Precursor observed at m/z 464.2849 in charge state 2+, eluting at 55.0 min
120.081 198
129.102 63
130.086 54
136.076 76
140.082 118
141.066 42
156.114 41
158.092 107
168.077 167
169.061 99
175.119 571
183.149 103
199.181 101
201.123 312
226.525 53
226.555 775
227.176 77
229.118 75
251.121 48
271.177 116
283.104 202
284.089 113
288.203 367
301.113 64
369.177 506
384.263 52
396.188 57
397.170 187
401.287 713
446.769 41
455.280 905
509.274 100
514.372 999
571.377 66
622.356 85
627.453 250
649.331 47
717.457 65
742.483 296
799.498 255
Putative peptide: QGDILILR
Reliability: highly likely, 95%
Not ruled out: QGDILLLR, less likely, 5%
These differ only by I and L, which have the same mass.
Molecular formula: C41H74N12O12
Theoretical neutral mass: 926.5549 Da
Matched intensity: 73%
Cleavages seen: 7 of 7
Precursor neutral mass: 926.555 Da
Labelled peaks, assuming the first: 158.092 a2 | 168.077 b2-H2O | 169.061 b2-NH3 | 175.119 y1 | 199.181 int. IL-CO | 201.123 int. DI-CO | 227.176 int. IL | 229.118 int. DI | 271.177 y2-NH3 | 283.104 b3-H2O | 284.089 b3-NH3 | 288.203 y2 | 301.113 b3 | 384.263 y3-NH3 | 396.188 b4-H2O | 397.170 b4-NH3 | 401.287 y3 | 455.280 precursor-H2O^2 | 509.274 b5-H2O | 514.372 y4 | 622.356 b6-H2O | 627.453 y5 | 742.483 y6 | 799.498 y7

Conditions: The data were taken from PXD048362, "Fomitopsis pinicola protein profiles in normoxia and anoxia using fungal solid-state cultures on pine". This sample is of Fomitopsis pinicola origin. Proteolysis was carried out with trypsin. Mass spectrometer used: Orbitrap Exploris 480.